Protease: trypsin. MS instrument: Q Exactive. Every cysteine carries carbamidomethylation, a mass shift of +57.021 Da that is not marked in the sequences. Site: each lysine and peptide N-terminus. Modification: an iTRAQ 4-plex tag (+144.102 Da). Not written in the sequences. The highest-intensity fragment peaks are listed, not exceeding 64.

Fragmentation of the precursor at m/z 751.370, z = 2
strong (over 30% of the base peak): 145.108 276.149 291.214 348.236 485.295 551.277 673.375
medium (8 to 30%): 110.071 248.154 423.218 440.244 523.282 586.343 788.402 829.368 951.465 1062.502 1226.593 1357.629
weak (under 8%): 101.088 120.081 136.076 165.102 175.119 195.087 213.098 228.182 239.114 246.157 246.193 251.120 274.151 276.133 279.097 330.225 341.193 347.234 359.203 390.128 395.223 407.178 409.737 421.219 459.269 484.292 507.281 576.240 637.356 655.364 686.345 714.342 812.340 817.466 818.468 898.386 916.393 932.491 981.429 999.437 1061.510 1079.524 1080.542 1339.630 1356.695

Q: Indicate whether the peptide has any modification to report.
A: No, none.

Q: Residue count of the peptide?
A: Its length is 10 residues.

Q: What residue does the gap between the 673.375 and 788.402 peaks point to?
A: It works out to 115.027, which fits aspartate (D) (residue mass 115.027).

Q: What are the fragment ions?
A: [(291.214, "y1"), (348.236, "y2"), (485.295, "y3"), (586.343, "y4"), (673.375, "y5"), (788.402, "y6"), (951.465, "y7"), (1079.524, "y8"), (1226.593, "y9"), (276.149, "b1"), (423.218, "b2"), (551.277, "b3"), (714.342, "b4"), (829.368, "b5"), (916.393, "b6"), (330.225, "y2-H2O"), (655.364, "y5-H2O"), (1061.510, "y8-H2O"), (1062.502, "y8-NH3"), (812.340, "b5-NH3"), (898.386, "b6-H2O"), (999.437, "b7-H2O"), (248.154, "a1"), (395.223, "a2"), (523.282, "a3"), (686.345, "a4"), (195.087, "internal-HG"), (239.114, "internal-TH"), (276.133, "internal-FQ"), (279.097, "internal-YD"), (110.071, "immonium H"), (120.081, "immonium F"), (136.076, "immonium Y"), (145.108, "cleaved tag")]

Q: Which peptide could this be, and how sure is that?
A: MFQYDSTHGK (confidence 99%)

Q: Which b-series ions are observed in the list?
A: b1, b2, b3, b4, b5 and b6.